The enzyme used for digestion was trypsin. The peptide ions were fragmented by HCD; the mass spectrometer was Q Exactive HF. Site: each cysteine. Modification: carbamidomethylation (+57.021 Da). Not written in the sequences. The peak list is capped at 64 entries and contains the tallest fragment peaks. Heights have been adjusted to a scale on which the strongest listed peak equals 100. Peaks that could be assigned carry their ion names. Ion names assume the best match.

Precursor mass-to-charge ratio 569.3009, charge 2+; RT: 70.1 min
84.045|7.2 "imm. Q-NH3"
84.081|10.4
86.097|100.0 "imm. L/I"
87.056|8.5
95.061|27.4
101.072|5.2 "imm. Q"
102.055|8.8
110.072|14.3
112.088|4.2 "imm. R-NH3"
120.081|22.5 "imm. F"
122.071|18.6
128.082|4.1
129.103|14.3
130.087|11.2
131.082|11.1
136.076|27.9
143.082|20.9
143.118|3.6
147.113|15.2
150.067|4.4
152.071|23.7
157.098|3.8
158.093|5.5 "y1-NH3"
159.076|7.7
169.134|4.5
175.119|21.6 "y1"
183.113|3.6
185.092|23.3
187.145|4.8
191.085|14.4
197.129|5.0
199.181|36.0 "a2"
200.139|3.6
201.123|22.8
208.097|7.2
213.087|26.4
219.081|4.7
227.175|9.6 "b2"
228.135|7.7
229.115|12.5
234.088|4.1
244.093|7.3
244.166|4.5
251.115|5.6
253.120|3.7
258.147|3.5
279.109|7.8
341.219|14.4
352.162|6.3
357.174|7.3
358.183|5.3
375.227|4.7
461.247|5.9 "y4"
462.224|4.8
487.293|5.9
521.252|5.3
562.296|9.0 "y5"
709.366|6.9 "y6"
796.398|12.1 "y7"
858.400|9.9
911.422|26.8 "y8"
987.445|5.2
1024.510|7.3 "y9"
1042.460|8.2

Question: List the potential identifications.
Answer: ILDSFTGTQR [almost certain, 99%]

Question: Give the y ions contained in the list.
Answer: y1, y4, y5, y6, y7, y8 and y9.